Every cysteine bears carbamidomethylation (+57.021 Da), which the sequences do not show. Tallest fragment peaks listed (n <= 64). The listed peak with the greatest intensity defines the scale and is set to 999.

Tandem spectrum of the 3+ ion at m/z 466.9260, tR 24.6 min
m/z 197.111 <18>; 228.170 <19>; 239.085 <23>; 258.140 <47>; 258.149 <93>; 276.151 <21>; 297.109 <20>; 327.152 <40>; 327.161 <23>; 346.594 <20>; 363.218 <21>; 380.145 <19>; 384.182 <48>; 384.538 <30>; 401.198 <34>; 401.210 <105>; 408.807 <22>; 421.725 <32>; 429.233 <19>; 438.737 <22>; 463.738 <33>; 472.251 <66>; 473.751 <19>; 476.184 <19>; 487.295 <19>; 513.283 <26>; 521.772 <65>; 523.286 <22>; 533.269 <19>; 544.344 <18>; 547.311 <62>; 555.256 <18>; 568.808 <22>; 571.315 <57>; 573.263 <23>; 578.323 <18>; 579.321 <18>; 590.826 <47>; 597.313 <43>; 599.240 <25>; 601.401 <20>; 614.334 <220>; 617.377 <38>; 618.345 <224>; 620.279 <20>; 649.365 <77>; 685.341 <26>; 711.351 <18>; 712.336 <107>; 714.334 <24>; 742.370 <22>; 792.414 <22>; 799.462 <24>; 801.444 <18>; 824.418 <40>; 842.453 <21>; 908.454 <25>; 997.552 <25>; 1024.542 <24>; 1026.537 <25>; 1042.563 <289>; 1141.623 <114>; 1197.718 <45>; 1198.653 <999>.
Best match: TVGVVTLDGRPER
Confidence in the match: 99%
PTMs: none | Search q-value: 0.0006 | Protein's organism: Caulobacter vibrioides | Observed mass: 1397.756 Da | Stretches of unproven order: L7-D8, P11-R13
Peak labels: [(258.149, "b3"), (384.182, "y3-NH3"), (401.210, "y3"), (421.725, "y7^2"), (429.233, "internal VTLD"), (463.738, "y8-NH3^2"), (472.251, "y8^2"), (513.283, "y9-NH3^2"), (571.315, "y10^2"), (590.826, "y11-H2O^2"), (597.313, "y5-NH3"), (614.334, "y5"), (649.365, "y12^2"), (711.351, "y6-H2O"), (712.336, "y6-NH3"), (824.418, "y7-H2O"), (842.453, "b9"), (1024.542, "y9-H2O"), (1042.563, "y9"), (1141.623, "y10"), (1198.653, "y11")]

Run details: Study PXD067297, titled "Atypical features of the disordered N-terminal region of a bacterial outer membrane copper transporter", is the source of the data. The sample material stems from Caulobacter vibrioides NA1000. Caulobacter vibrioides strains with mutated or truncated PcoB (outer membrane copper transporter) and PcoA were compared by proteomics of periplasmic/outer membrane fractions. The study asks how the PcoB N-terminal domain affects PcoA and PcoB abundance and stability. Sample details: strain: NA1000; medium: PYE. The digestion used trypsin. For these measurements the instrument was timsTOF Pro.